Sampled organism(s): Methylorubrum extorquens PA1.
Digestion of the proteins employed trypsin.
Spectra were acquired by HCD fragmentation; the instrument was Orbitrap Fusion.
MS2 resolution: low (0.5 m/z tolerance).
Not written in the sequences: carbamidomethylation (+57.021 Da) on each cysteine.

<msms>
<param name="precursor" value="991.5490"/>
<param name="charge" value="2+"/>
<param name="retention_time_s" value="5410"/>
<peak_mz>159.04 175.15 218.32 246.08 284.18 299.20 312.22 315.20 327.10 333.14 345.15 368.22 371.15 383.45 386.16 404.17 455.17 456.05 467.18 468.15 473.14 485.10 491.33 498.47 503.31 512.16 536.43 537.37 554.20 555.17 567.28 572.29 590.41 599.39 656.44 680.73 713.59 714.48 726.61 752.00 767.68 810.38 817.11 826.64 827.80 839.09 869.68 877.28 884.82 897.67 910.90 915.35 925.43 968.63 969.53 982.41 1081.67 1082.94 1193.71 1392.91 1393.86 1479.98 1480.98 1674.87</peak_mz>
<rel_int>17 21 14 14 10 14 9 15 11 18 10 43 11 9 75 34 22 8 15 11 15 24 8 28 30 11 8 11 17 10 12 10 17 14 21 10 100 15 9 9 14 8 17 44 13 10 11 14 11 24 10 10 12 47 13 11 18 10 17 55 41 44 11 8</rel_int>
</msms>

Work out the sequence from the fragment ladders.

A precursor at m/z 991.5490 with charge 2+ means a neutral mass of 1981.083 Da.

y fragments, read from the C-terminus, starting with one water and one proton (19.018):
y1 175.15: +156.13 = R
y 498.47: +323.32 = a gap that could be C(+57.02) + Y, or H + W
y 599.39: +100.92 = T
y 656.44: +57.05 = G
y 713.59: +57.15 = G
y 826.64: +113.05 = L/I
y 897.67: +71.03 = A
y 968.63: +70.96 = A
y 1081.67: +113.04 = L/I
y 1392.91: +311.24 = a gap, not read here
y 1479.98: +87.07 = S
The whole peptide (MH+) lies 502.11 above the last y ion, matching a gap, not read here

The b ions, taken from the N-terminus, build up from a proton (1.007):
b2 159.04: +158.03 = a gap that could be A + S, or G + T
b3 246.08: +87.04 = S
b4 333.14: +87.06 = S
b5 404.17: +71.03 = A
b6 503.31: +99.14 = V
b7 590.41: +87.10 = S

From these steps alone: (158.03 Da)SSAVS(311.24 Da)LAALGGT(323.32 Da)R. Read L as L or I.

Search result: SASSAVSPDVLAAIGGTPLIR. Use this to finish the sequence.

The gap of 158.03 is SA, calculated 158.069.
The gap of 311.24 is PDV, calculated 311.148.
The gap of 323.32 is PLI, calculated 323.221.
Peptide mass: 1981.084 Da (calculated).

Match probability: 99%
Peak identities: 159.04 -> b2+ | 175.15 -> y1+ | 218.32 -> a3+ | 246.08 -> b3+ | 315.20 -> b4-H2O+ | 333.14 -> b4+ | 383.45 -> y3-H2O+ | 386.16 -> b5-H2O+ | 404.17 -> b5+ | 485.10 -> y10++ or b6-H2O+ | 498.47 -> y4+ | 503.31 -> b6+ | 572.29 -> b7-H2O+ | 590.41 -> b7+ | 599.39 -> y5+ | 656.44 -> y6+ | 713.59 -> y7+ | 714.48 -> y7+ isotope | 826.64 -> y8+ | 827.80 -> y8+ isotope | 897.67 -> y9+ | 968.63 -> y10+ | 969.53 -> y10+ isotope | 982.41 -> p-H2O++ | 1081.67 -> y11+ | 1392.91 -> y14+ | 1393.86 -> y14+ isotope | 1479.98 -> y15+ | 1480.98 -> y15+ isotope